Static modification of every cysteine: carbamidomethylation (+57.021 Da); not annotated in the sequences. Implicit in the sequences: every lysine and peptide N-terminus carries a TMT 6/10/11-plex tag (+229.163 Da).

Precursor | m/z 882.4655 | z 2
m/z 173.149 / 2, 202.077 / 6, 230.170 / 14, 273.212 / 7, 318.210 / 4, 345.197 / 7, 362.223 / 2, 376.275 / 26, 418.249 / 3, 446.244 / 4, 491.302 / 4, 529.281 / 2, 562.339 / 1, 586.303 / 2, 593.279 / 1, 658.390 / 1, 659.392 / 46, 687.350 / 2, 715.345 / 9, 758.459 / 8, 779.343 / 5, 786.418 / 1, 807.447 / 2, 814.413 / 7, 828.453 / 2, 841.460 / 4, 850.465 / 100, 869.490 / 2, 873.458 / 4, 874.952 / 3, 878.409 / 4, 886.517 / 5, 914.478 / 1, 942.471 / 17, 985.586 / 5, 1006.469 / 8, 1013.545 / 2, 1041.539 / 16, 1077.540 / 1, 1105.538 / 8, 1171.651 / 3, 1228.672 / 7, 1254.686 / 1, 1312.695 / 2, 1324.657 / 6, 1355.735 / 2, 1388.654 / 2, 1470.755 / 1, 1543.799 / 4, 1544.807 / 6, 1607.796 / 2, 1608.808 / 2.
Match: DTM[Oxidation]GEVQVPADK (firm, 99%)
Formula: C69[13C]8H128N16[15N]2O26S; Theoretical neutral mass: 1762.9177 Da; Precursor mass error: -0.7 ppm; Explained intensity: 84%; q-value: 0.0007; Precursor neutral mass: 1762.916 Da; Order taken from the database: G4-E5
Assignments: 230.17 -> tag ion; 345.20 -> b1; 376.28 -> y1; 418.25 -> a2; 446.24 -> b2; 491.30 -> y2; 529.28 -> b3-CH4SO; 562.34 -> y3; 586.30 -> b4-CH4SO; 593.28 -> b3; 659.39 -> y4; 715.35 -> b5-CH4SO; 758.46 -> y5; 779.34 -> b5; 814.41 -> b6-CH4SO; 850.47 -> parent-CH4SO^2+; 869.49 -> y6-NH3; 873.46 -> parent-H2O^2+; 878.41 -> b6; 886.52 -> y6; 942.47 -> b7-CH4SO; 985.59 -> y7; 1006.47 -> b7; 1041.54 -> b8-CH4SO; 1077.54 -> a8; 1105.54 -> b8; 1171.65 -> y9; 1254.69 -> y10-CH4SO; 1324.66 -> b11-CH4SO; 1355.74 -> y11-CH4SO; 1388.65 -> b11

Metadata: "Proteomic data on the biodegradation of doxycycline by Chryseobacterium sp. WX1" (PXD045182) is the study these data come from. Sample organism: Chryseobacterium sp. P567. The proteins had been digested by trypsin. Mass spectrometer Orbitrap Exploris 480, fragmentation HCD.